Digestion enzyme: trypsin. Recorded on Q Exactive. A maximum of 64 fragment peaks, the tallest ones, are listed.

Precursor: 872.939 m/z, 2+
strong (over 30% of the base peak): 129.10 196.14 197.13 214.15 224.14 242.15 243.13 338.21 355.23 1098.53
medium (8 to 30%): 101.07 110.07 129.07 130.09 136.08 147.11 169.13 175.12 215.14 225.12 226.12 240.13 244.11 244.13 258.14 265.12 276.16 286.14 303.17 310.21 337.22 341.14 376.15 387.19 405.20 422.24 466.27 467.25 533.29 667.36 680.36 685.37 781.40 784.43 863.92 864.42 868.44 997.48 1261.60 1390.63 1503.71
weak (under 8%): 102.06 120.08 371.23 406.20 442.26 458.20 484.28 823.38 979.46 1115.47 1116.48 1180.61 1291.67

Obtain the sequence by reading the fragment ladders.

Precursor m/z 872.939 at 2+ works out to 1743.863 Da neutral mass.

y ladder from the C-terminus, baseline water + proton = 19.018:
y1 147.11: +128.09 = K
y2 276.16: +129.05 = E
y3 405.20: +129.04 = E
y4 533.29: +128.09 = K
y5 680.36: +147.07 = F
y6 781.40: +101.04 = T
y7 868.44: +87.04 = S
y8 997.48: +129.04 = E
y9 1098.53: +101.05 = T
y10 1261.60: +163.07 = Y
y11 1390.63: +129.03 = E
y12 1503.71: +113.08 = L/I
MH+ minus the last y ion: 241.16 = a gap that could be K + L/I, or L/I + Q

Here is the b series, read from the N-terminus and starting from a proton (1.007):
b2 242.15: +241.14 = a gap that could be L/I + Q
b3 355.23: +113.08 = L/I
b4 484.28: +129.05 = E

Result: [241.14]LEYTESTFKEEK, incomplete where a mass is shown. Read L as L or I.

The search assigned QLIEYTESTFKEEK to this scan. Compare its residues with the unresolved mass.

QL accounts for the 241.14 gap (calc. 241.143).
Its calculated mass is 1743.857 Da, and the precursor gives 1743.863.

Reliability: 99%
Annotation:
a2	214.15
b2	242.15
b2-H2O	224.14
y1-H2O	129.10
internal IE	243.13
b3	355.23
b3-NH3	338.21
y9	1098.53
y7	868.44
y10	1261.60
y4	533.29
y3-H2O	387.19
y11	1390.63
y8	997.48
y2-H2O	258.14
b3-H2O	337.22
b4-H2O	466.27
y1	147.11
y5	680.36
imm Y	136.08
b4-NH3	467.25
y3	405.20
y12	1503.71
y6	781.40
internal IE-CO	215.14
parent-NH3(2+)	864.42
internal YT	265.12
b2-NH3	225.12
a1	101.07
y1-NH3	130.09
parent-H2O(2+)	863.92
y2	276.16
imm E	102.06
imm F	120.08
b4	484.28
internal IEY	406.20